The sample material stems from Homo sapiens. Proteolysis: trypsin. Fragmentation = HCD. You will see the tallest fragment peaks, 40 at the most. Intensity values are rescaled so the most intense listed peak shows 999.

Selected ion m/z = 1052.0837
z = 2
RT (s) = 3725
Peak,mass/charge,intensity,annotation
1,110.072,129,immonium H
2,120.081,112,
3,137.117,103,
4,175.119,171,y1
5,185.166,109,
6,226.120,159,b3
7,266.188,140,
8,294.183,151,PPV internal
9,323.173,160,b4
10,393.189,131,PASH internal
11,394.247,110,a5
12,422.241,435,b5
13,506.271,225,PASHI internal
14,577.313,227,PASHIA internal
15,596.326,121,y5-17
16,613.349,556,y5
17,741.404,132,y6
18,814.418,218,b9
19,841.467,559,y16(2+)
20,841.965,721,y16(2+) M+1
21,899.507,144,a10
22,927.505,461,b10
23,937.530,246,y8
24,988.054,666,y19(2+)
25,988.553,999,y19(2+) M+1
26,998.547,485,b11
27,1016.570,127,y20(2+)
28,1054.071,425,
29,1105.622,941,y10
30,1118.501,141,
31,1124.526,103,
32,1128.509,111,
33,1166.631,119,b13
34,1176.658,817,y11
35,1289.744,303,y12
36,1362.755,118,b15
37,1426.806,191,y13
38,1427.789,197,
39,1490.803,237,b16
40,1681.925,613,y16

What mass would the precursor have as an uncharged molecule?
Applying (m/z − 1.00728) × 2 yields 2102.153 Da.

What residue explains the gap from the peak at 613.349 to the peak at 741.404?
The residue matching the gap of 128.055 is glutamine (Q), residue mass 128.059.

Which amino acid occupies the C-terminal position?
Residue: arginine (R).

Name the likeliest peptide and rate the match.
AGPPVPASHIAPAPVQPPMIR
Match confidence: 99%

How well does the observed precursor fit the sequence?
Theoretical m/z = 1052.0802, thus error = +3.3 ppm.

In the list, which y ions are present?
y1, y5, y6, y8, y10, y11, y12, y13, y16, y19 and y20.

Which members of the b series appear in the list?
b3, b4, b5, b9, b10, b11, b13, b15 and b16.